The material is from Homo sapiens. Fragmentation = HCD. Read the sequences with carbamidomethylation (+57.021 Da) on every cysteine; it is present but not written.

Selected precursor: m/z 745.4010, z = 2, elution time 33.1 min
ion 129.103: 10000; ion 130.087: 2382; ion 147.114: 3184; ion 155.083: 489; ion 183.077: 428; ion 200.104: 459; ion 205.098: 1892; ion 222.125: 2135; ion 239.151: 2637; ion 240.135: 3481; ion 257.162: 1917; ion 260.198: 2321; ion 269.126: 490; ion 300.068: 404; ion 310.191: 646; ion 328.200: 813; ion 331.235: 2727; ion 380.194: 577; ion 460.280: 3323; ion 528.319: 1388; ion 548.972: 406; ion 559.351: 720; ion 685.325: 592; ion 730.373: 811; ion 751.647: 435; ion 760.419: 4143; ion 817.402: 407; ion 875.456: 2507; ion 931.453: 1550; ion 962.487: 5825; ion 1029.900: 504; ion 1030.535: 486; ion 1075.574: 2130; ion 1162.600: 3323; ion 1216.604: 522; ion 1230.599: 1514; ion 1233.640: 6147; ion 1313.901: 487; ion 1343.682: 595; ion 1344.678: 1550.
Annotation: {"y1": 147.114, "y2": 260.198, "y3": 331.235, "y4": 460.280, "y5": 559.351, "y7": 760.419, "y8": 875.456, "y9": 962.487, "y10": 1075.574, "y11": 1162.600, "y12": 1233.640, "b2": 257.162, "b3": 328.200, "b5": 528.319, "b7": 730.373, "b8": 817.402, "b9": 931.453, "b10": 1030.535, "b12": 1230.599, "b13": 1343.682, "y1-H2O": 129.103, "y1-NH3": 130.087, "y12-NH3": 1216.604, "y13-NH3": 1344.678, "b2-H2O": 239.151, "b2-NH3": 240.135, "b3-H2O": 310.191, "int. QA": 200.104}
Best candidate: KQASLSDSNVEALK (prob. 0.99)
Formula: C62H108N18O24
Calculated mass: 1488.7784 Da
Error: +6.1 ppm
Bonds covered: 12 of 13
Protein: Acetyl-coenzyme A thioesterase (ACOT12, Q8WYK0)
Residues: 347-360
Precursor neutral mass: 1488.787 Da
Stretches of unproven order: K1-Q2